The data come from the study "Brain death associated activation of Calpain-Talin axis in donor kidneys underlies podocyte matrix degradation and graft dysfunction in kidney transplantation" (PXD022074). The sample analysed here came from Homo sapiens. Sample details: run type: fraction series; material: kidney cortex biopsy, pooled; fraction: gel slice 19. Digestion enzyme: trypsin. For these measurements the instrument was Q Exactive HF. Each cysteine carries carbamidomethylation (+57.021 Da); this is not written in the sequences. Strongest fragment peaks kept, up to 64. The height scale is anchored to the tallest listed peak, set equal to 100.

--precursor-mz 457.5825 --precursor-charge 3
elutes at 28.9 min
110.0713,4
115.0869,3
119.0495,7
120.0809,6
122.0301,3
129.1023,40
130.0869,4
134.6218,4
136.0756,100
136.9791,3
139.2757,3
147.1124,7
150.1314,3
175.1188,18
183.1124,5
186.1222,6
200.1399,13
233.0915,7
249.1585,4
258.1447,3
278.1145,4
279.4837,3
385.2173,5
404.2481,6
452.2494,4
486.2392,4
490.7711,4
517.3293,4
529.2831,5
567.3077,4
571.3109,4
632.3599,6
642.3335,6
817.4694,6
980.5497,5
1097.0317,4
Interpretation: YNLYGKDIKEK (confidence 0.99)
Theoretical neutral mass: 1369.7242 Da | From protein: Glutathione S-transferase A2 (GSTA2, P09210) | Protein positions: 79-89 | Organism: Homo sapiens | Neutral mass: 1369.726 Da | Residues whose order the peaks leave open: Y1-N2, G5-K6, K9-E10
Annotation: 129.1023 = y1-H2O+; 130.0869 = y1-NH3+; 136.0756 = imm. Y; 147.1124 = y1+; 186.1222 = int GK; 258.1447 = y2-H2O+; 278.1145 = b2+; 404.2481 = y3+; 490.7711 = y8++; 517.3293 = y4+; 632.3599 = y5+; 817.4694 = y7+; 980.5497 = y8+